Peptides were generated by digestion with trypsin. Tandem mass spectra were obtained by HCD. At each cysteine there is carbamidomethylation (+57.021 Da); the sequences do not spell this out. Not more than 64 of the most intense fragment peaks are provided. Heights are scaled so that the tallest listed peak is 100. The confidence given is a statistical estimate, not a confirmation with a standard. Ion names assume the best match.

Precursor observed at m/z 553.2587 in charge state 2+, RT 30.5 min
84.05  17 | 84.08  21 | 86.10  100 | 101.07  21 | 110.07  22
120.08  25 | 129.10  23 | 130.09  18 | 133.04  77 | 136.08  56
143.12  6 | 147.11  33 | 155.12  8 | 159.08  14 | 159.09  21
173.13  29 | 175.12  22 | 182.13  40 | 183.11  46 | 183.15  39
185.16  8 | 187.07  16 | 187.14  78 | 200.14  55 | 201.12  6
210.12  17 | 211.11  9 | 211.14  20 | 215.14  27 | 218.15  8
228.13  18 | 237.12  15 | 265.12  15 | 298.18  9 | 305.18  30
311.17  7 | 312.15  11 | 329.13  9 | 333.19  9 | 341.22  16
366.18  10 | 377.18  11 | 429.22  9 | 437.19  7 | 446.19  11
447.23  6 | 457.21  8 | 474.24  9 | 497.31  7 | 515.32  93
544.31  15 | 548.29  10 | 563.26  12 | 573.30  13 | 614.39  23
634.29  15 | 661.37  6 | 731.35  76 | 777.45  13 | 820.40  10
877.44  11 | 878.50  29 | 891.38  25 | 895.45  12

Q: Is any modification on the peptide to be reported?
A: Modifications to report: none.

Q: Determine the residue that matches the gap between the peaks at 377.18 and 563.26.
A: Measured gap 186.08 versus residue mass 186.08: a match to tryptophan (W).

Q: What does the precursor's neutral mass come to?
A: 1104.503 Da, where the mass equals 2 times (m/z − 1.00728).

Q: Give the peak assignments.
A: 175.12 y1 +R; 377.18 y3 +SD; 563.26 y4 +W; 634.29 y5 +A; 731.35 y6 +P; 366.18 y6^2; 891.38 y7 +C; 446.19 y7^2; 215.14 b2 +TL; 437.19 y7-H2O^2; 187.14 a2; 329.13 CPA internal; 86.10 Imm-L/I; 133.04 Imm-C(cam); 159.09 Imm-W

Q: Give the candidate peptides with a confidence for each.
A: TLCPAWSDR
Assignment confidence: 99%
Looks chimeric with: QVTYVPLSAK [z=2] - 147.11 y1; 218.15 y2; 228.13 b2; 305.18 y3; 515.32 y5; 614.39 y6; 777.45 y7; 878.50 y8